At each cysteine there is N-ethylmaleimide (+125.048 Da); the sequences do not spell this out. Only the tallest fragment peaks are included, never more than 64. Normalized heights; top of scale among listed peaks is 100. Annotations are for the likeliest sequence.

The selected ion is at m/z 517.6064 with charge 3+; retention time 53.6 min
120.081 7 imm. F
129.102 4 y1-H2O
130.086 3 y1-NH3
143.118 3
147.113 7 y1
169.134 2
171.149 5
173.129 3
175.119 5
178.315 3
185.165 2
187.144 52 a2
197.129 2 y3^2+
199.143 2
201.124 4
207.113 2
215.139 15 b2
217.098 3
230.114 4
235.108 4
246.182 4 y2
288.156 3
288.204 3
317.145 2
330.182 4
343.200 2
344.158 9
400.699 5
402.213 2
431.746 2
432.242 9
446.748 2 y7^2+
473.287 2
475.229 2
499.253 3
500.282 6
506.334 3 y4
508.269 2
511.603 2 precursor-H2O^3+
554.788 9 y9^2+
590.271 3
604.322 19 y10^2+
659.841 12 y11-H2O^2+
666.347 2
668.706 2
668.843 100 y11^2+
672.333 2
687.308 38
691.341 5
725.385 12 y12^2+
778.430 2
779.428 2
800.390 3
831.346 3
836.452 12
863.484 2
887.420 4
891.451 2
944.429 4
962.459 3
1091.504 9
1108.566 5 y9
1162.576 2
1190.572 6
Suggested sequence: TLEVSEDRDLFVK (0.99)
Chemical formula: C68H111N17O24 | Theoretical neutral mass: 1549.7988 Da | Error: -0.9 ppm | Bonds covered: 9 of 12 | Precursor neutral mass: 1549.797 Da | Order not fixed by the main ion series: S5-E6, D7-D9

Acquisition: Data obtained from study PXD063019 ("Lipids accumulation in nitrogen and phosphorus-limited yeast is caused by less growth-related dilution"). Species in the dataset: Yarrowia lipolytica and Rhodotorula toruloides. Recorded for this sample: strain: IFO0880; material: cells; method: label-free data-dependent acquisition, Orbitrap Fusion Lumos. Enzyme: trypsin. Tandem mass spectra were obtained by HCD.